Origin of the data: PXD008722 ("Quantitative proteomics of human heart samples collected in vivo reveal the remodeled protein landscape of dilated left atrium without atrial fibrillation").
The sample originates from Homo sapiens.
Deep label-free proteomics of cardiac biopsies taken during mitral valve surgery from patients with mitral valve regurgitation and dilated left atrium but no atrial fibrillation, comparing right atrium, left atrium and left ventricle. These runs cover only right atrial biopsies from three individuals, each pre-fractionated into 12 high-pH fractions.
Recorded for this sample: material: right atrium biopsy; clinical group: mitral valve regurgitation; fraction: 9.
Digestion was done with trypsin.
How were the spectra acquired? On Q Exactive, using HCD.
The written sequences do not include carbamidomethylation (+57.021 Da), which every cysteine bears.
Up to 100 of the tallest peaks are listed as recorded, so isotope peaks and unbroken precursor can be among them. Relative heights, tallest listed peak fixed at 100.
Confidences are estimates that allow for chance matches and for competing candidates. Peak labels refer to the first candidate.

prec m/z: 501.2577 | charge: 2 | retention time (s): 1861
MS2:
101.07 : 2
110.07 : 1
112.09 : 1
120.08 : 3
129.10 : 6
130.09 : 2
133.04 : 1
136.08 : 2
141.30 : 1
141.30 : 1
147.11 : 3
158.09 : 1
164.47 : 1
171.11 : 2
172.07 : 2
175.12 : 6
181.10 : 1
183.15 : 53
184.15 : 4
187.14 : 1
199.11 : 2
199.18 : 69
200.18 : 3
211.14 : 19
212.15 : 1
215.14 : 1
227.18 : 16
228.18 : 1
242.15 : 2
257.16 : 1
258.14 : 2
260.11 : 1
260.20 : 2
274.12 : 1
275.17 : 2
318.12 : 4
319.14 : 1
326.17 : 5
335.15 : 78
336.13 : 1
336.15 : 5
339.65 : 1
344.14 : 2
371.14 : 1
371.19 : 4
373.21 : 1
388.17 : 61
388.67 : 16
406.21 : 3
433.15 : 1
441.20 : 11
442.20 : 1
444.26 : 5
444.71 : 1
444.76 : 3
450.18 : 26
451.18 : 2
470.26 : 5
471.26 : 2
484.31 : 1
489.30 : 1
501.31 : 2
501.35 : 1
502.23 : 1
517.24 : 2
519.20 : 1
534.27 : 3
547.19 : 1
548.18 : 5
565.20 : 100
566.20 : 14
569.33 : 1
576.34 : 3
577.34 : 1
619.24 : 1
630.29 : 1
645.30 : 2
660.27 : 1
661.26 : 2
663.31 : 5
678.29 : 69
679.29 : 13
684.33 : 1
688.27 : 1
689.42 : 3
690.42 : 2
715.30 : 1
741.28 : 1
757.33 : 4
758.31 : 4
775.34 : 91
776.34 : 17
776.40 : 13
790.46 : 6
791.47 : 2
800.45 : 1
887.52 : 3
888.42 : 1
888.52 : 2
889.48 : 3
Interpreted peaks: 175.12 y1 +R, 335.15 y2 +C, 450.18 y3 +D, 565.20 y4 +N[Deamidated], 678.29 y5 +L, 339.65 y5²⁺, 775.34 y6 +P, 388.17 y6²⁺, 888.42 y7 +L, 444.71 y7²⁺, 227.18 b2 +LL, 158.09 y1-NH3, 318.12 y2-NH3, 433.15 y3-NH3, 547.19 y4-H2O, 548.18 y4-NH3, 660.27 y5-H2O, 661.26 y5-NH3, 757.33 y6-H2O, 758.31 y6-NH3, 199.18 a2, 183.15 int(LP-CO), 211.14 int(LP), 326.17 int(PLN[Deamidated]), 344.14 int(LN[Deamidated]D), 441.20 int(PLN[Deamidated]D), 112.09 immonium R-NH3, 133.04 immonium C(cam), 184.15 int(LP-CO) M+1, 200.18 a2 M+1, 212.15 int(LP) M+1, 228.18 b2 M+1, 336.15 y2 M+1, 388.67 y6²⁺ M+1, 442.20 int(PLN[Deamidated]D) M+1, 566.20 y4 M+1, 679.29 y5 M+1, 776.34 y6 M+1
Likeliest peptide: LLPLN[Deamidated]DCR - near certain, 99%
Mods: deamidation on N5; Theoretical neutral mass: 1000.5012 Da; Bond coverage: 7 of 7; Precursor neutral mass: 1000.501 Da